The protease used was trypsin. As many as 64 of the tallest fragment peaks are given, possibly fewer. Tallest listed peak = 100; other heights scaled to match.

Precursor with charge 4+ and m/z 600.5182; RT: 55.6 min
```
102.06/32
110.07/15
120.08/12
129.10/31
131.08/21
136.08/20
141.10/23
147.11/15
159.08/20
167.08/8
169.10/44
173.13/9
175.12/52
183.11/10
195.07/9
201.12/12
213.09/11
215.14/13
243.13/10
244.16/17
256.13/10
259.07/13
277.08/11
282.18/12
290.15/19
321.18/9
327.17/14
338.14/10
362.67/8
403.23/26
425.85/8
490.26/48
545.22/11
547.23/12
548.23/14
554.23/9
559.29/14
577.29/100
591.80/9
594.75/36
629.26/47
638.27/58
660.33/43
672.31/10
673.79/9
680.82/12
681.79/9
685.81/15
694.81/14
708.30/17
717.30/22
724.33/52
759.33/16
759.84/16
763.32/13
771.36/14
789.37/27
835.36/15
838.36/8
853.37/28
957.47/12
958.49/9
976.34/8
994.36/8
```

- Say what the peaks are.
  577.29	y5
175.12	y1
724.33	y6
490.26	y4
660.33	y6-CH4SO
102.06	immonium E
853.37	y7
789.37	y7-CH4SO
403.23	y3
717.30	b16²⁺
131.08	a2
159.08	b2
290.15	y2
708.30	b16-H2O²⁺
835.36	y7-H2O
110.07	immonium H
559.29	y5-H2O
327.17	b4
282.18	int. PAL
256.13	b3
673.79	b15²⁺
838.36	b18²⁺
362.67	y6²⁺

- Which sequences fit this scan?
  ASPALGSGHHDGSGDSLEM[+15.9949]SSLDR (very strong, 99%)

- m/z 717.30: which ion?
  The annotation at m/z 717.30 is b16²⁺, which stands for the first 16 residues (ASPALGSGHHDGSGDS), charge 2+.

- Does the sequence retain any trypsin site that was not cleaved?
  None present.

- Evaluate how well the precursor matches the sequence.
  That is an error of -0.8 ppm, since the calculated m/z is 600.5187.

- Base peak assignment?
  m/z 577.29 is identified as y5, representing the last 5 residues (SSLDR), charge 1+.